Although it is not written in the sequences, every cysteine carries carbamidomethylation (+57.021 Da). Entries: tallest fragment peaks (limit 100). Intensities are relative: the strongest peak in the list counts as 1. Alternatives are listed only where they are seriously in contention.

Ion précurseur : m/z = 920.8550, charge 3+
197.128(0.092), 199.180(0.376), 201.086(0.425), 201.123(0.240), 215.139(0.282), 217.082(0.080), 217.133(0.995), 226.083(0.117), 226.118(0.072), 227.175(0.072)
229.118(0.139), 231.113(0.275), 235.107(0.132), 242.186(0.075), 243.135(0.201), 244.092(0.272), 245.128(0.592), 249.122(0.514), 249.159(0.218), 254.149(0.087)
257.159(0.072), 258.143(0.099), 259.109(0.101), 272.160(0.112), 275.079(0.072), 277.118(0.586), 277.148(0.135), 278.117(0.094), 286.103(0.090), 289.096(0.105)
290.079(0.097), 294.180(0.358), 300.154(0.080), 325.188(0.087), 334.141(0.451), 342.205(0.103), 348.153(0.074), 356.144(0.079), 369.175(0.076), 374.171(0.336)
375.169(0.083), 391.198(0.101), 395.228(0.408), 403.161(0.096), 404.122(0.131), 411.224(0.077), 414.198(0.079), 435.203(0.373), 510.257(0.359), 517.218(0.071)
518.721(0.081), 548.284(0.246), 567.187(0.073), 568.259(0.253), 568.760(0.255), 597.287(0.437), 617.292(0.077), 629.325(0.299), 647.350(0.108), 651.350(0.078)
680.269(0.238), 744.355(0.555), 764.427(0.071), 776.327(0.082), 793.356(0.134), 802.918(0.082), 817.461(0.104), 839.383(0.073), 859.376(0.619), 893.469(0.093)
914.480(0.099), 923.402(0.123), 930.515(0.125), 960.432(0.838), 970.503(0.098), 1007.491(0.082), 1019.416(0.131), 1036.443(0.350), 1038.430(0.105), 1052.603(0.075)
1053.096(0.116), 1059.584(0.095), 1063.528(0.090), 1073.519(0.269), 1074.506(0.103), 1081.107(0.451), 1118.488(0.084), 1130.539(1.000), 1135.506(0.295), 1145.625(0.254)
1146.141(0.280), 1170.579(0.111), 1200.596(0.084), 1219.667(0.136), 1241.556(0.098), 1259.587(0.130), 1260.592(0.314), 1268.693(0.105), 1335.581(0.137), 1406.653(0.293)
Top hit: LLPFEGPGLESPRPNIILGLVICQK
Reliability: strong
PTMs: only the fixed ones | Formula: C127H210N32O34S | Theoretical neutral mass: 2759.5408 Da | Mass error: +0.9 ppm | Protein: Death-inducer obliterator 1 (DIDO1, Q9BTC0)
Marked peaks: 435.203 (y3), 548.284 (y4), 647.350 (y5), 817.461 (y7), 1052.603 (y19(2+)), 1081.107 (y20(2+)), 1145.625 (y21(2+)), 227.175 (b2), 802.918 (b15(2+)), 257.159 (y2-H2O), 258.143 (y2-NH3), 199.180 (a2), 1053.096 (y19(2+) isotope)

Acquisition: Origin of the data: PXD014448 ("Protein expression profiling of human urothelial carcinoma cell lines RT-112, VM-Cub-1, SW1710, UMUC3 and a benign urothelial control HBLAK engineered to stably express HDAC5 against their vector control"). Sampled organism(s): Homo sapiens. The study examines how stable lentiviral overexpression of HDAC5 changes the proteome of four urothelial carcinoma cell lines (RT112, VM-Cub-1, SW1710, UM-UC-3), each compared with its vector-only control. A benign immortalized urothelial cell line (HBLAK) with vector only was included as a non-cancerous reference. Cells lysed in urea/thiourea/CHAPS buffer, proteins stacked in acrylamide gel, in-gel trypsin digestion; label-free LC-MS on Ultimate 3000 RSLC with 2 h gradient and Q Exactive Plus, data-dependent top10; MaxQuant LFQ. The peptides result from digestion with trypsin. These are HCD spectra.